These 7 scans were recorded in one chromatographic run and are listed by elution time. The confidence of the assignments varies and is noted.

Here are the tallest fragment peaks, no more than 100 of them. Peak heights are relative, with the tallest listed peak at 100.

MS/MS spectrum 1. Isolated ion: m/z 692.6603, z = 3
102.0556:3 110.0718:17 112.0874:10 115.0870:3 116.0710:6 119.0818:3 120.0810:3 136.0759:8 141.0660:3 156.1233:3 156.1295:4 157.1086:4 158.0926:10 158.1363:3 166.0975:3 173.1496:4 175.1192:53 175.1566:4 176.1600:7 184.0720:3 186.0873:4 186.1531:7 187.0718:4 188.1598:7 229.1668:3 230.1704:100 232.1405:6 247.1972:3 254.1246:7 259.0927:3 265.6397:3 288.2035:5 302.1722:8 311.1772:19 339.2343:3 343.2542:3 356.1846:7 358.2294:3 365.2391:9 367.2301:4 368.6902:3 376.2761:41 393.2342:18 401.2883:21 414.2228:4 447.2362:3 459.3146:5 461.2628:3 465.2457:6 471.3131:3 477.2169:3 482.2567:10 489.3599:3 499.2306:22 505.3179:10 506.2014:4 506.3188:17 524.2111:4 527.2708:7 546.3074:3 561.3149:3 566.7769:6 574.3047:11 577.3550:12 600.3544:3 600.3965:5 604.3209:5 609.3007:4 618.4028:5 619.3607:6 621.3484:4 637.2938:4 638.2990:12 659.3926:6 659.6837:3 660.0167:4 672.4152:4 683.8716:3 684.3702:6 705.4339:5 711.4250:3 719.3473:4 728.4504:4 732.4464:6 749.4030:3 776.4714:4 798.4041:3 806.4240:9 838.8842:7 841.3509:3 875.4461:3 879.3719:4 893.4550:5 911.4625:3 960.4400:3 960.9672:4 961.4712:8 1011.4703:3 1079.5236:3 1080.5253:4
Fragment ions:
- y1 +R, 175.1192
- y4 +E[+14.0157]FR, 621.3484
- y4++, 311.1772
- y5++ +D, 368.6902
- y7++ +TC[+57.0215], 499.2306
- b1 +[+229.1629]-Y, 393.2342
- b2 +L, 506.3188
- b3 +A, 577.3550
- b5 +DG, 749.4030
- b6 +G, 806.4240
- b7 +S, 893.4550
- b9 +AD, 1079.5236
- y1-H2O, 157.1086
- y1-NH3, 158.0926
- y3-NH3, 461.2628
- y4-NH3, 604.3209
- y4-H2O++, 302.1722
- y5-NH3, 719.3473
- y6-NH3, 879.3719
- b7-H2O, 875.4461
- a1, 365.2391
- int. E[+14.0157]FR, 447.2362
- immonium R-NH3, 112.0874
- immonium F, 120.0810
- immonium Y, 136.0759
- cleaved tag, 230.1704
ID: [+229.1629]-YLADGGSADTC[+57.0215]DE[+14.0157]FRR
Match confidence: 0.90
Intensity explained: 46% | Taxon: Mus musculus

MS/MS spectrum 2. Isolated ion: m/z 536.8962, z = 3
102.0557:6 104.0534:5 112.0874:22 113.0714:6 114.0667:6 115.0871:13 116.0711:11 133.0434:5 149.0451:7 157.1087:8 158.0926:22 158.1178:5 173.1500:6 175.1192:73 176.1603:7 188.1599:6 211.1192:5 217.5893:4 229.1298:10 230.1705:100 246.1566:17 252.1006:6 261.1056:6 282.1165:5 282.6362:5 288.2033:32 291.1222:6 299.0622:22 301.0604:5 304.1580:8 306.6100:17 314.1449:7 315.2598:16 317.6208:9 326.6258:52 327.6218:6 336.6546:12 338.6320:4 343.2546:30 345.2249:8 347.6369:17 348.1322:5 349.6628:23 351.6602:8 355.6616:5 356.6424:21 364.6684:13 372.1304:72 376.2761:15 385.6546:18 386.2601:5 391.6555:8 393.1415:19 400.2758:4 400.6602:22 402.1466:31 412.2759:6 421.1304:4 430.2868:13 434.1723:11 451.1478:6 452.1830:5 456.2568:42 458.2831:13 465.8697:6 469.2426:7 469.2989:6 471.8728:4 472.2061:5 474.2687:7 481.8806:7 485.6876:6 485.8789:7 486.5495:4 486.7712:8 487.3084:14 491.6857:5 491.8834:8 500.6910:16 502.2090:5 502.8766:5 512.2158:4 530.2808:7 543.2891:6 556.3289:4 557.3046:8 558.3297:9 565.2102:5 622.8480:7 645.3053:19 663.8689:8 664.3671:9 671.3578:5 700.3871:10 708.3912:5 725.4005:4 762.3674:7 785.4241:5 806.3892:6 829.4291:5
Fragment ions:
- y1 +R, 175.1192
- y2 +A, 246.1566
- y3 +V, 345.2249
- y4 +E[+37.9469], 512.2158
- y6++ +MC[+57.0215], 402.1466
- b1 +[+229.1629]-L, 343.2546
- b2 +S, 430.2868
- b5 +TC[+57.0215]D, 806.3892
- y1-H2O, 157.1087
- y1-NH3, 158.0926
- y2-NH3, 229.1298
- y5-H2O++, 327.6218
- y6-H2O++, 393.1415
- y7-NH3++, 451.1478
- b2-H2O, 412.2759
- a1, 315.2598
- immonium M, 104.0534
- immonium R-NH3, 112.0874
- immonium C(cam), 133.0434
- cleaved tag, 230.1705
ID: [+229.1629]-LSTC[+57.0215]DMC[+57.0215]EVAR with a calcium ion in place of two protons (+37.947 Da); the site is not settled
Match confidence: 0.90
Taxon: Mus musculus

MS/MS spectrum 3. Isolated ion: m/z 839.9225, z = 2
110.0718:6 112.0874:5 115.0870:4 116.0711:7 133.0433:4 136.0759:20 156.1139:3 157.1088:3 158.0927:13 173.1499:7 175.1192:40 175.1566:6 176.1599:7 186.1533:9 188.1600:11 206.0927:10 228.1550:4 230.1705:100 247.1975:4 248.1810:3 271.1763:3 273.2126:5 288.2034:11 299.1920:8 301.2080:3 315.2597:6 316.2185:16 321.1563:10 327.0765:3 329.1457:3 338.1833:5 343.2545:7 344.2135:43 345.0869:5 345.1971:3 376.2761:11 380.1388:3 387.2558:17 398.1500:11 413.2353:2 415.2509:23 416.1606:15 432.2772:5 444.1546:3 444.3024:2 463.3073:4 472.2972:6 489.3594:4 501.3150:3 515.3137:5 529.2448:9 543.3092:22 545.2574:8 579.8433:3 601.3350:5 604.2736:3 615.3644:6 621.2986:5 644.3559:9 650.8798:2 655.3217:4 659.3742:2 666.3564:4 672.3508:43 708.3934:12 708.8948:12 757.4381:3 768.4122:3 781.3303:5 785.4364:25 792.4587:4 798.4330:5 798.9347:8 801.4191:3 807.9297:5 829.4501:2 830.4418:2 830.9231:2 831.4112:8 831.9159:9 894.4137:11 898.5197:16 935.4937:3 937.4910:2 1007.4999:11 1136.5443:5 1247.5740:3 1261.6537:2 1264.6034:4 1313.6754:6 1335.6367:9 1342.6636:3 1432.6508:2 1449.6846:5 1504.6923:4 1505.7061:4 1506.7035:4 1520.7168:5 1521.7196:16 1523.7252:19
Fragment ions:
- y1 +R, 175.1192
- y2 +Y, 338.1833
- y5 +D[-18.0106]SV, 621.2986
- y6 +C[+57.0215], 781.3303
- y7 +L, 894.4137
- y8 +I, 1007.4999
- y9 +E, 1136.5443
- y10 +Q, 1264.6034
- y11 +A, 1335.6367
- b1 +[+229.1629]-N, 344.2135
- b2 +A, 415.2509
- b3 +Q, 543.3092
- b4 +E, 672.3508
- b5 +I, 785.4364
- b6 +L, 898.5197
- y1-H2O, 157.1088
- y1-NH3, 158.0927
- y2-NH3, 321.1563
- y5-NH3, 604.2736
- y10-NH3, 1247.5740
- b4-NH3, 655.3217
- b5-NH3, 768.4122
- a1, 316.2185
- a2, 387.2558
- a3, 515.3137
- a4, 644.3559
- a5, 757.4381
- parent-H2O++, 830.9231
- parent-NH3++, 831.4112
- int. C[+57.0215]D[-18.0106]S-H2O, 327.0765
- int. AQE, 329.1457
- int. C[+57.0215]D[-18.0106]S, 345.0869
- int. C[+57.0215]D[-18.0106]SV, 444.1546
- immonium R-NH3, 112.0874
- immonium C(cam), 133.0433
- immonium Y, 136.0759
- cleaved tag, 230.1705
- parent-NH3++ M+1, 831.9159
ID: [+229.1629]-NAQEILC[+57.0215]D[-18.0106]SVYR
Match confidence: 0.80
Other possibilities: [+229.1629]-NAQEILC[+57.0215]DS[-18.0106]VYR [0.10]
The peaks do not settle the modification site.
Taxon: Mus musculus

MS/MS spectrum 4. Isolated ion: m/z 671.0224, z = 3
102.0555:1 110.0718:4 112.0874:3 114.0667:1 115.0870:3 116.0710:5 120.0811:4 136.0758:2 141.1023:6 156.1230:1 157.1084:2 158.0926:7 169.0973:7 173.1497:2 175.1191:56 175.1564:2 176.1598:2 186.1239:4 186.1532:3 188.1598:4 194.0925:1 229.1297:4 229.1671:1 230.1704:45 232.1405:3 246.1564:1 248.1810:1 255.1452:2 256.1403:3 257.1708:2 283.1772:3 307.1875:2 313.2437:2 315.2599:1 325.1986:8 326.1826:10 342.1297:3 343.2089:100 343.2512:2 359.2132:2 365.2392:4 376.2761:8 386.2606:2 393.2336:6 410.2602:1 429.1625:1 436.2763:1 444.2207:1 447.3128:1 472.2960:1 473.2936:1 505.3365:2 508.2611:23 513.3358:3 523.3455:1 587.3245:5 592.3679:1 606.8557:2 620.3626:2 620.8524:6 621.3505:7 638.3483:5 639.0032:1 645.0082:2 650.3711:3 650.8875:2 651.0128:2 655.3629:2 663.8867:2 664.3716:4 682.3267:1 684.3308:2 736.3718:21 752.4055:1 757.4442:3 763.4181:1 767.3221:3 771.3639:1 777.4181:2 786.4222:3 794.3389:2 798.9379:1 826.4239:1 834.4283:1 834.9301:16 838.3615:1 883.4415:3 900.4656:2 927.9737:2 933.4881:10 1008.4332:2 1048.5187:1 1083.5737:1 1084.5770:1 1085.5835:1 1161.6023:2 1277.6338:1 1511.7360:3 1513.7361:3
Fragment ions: no ion series assigned
ID: unassigned

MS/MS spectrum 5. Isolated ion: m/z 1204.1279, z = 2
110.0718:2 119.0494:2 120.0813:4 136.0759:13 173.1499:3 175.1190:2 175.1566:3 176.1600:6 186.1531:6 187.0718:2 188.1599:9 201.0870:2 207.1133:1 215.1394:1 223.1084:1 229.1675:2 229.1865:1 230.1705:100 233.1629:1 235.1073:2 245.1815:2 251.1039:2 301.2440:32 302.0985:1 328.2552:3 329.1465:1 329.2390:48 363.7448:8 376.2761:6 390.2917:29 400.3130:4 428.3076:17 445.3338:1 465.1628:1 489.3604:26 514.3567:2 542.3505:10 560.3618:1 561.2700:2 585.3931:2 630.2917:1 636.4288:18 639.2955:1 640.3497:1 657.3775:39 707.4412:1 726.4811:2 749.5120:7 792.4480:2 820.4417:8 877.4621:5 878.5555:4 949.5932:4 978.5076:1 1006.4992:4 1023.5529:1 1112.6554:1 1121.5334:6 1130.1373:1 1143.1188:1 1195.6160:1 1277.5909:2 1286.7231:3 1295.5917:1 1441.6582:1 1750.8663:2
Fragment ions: no ion series assigned
ID: not identified

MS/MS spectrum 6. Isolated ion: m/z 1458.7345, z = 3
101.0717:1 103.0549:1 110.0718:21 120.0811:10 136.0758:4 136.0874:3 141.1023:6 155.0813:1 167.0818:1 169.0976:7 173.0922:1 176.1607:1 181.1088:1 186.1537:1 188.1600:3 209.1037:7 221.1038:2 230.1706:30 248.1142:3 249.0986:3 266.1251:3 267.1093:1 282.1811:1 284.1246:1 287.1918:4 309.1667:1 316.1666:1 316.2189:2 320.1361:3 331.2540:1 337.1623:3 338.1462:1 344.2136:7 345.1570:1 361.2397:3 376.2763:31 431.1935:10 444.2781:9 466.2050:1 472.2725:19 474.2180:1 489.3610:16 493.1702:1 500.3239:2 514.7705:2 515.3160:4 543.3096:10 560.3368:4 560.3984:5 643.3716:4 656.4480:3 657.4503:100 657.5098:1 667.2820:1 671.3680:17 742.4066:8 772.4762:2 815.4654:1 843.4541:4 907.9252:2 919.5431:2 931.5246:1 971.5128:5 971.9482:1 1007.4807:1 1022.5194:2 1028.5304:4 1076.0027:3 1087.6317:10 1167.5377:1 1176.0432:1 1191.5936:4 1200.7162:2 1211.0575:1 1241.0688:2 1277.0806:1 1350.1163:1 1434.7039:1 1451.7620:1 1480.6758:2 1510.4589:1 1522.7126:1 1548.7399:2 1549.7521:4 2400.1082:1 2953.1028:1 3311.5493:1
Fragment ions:
- y1 +K[+229.1629], 376.2763
- y2 +L, 489.3610
- y3 +A, 560.3984
- y4 +P, 657.4503
- y5 +D, 772.4762
- y6 +F, 919.5431
- y8 +PA, 1087.6317
- y9 +L, 1200.7162
- b1 +[+229.1629]-G, 287.1918
- b2 +G, 344.2136
- b3 +Q, 472.2725
- b4 +A, 543.3096
- b5 +Q, 671.3680
- b6 +A, 742.4066
- b7 +T, 843.4541
- b8 +Q, 971.5128
- b9 +G, 1028.5304
- b10 +Y, 1191.5936
- b13 +LED, 1548.7399
- b15++ +EH, 907.9252
- b17++ +AG, 971.9482
- b18++ +A, 1007.4807
- b19++ +H, 1076.0027
- b21++ +AE, 1176.0432
- b26++, 1480.6758
- b21-NH3++, 1167.5377
- a2, 316.2189
- a3, 444.2781
- a4, 515.3160
- a5, 643.3716
- int. PA-CO, 141.1023
- int. AT-H2O, 155.0813
- int. PA, 169.0976
- int. AT, 173.0922
- int. HA-CO, 181.1088
- int. HA, 209.1037
- int. EH-H2O, 249.0986
- int. HAG, 266.1251
- int. EH, 267.1093
- int. LPA, 282.1811
- int. DPA, 284.1246
- int. PAF, 316.1666
- int. EHA-H2O, 320.1361
- int. HAGA, 337.1623
- int. EHA, 338.1462
- int. PAFD, 431.1935
- immonium Q, 101.0717
- immonium H, 110.0718
- immonium F, 120.0811
- immonium Y, 136.0758
- cleaved tag, 230.1706
ID: [+229.1629]-GGQAQATQGYLEDEHAGAHAEEAFFN[+0.9840]TILPAFDPALK[+229.1629]
Match confidence: 0.45
Other possibilities: [+229.1629]-GGQAQATQGYLEDEHAGAHAEEAFFNTILPAFDPALK[+229.1629] picked at isotope +1 [0.40]
Deamidation and a 13C precursor both add about 1 Da.
Taxon: Mus musculus

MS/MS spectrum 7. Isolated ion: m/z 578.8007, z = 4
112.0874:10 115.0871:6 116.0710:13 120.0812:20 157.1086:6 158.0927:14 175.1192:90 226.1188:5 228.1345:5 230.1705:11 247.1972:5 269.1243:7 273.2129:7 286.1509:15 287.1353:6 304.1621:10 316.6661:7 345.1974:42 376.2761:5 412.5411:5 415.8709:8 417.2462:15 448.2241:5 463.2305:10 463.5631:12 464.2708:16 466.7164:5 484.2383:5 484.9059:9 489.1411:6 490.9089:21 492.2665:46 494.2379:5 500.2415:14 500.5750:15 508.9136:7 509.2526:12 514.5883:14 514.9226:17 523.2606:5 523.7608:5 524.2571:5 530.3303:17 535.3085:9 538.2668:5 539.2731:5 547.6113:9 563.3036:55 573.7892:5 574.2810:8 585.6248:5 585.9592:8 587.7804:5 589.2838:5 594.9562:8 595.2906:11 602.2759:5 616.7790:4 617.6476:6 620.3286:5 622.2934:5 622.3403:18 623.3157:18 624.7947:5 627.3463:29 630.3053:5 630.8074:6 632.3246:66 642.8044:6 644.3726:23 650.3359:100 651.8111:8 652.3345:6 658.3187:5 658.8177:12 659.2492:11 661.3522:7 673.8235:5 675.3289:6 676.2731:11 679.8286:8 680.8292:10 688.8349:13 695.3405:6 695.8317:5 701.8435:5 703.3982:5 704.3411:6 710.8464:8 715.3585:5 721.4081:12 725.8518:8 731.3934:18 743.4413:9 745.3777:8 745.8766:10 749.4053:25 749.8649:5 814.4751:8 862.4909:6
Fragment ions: no ion series assigned
ID: unassigned

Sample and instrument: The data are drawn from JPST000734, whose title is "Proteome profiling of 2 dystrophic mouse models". Origin (species): Mus musculus. Sample details: strain: C57BL/6 background; material: tibialis anterior muscle; health: mixed: healthy and Duchenne muscular dystrophy models; time: 16 weeks of age; multiplexed genotypes: wild type, mdx, mdx52 (3 mice each); fraction: IEF fraction 36. Proteolysis: trypsin. Instrument: Q Exactive; fragmentation: HCD.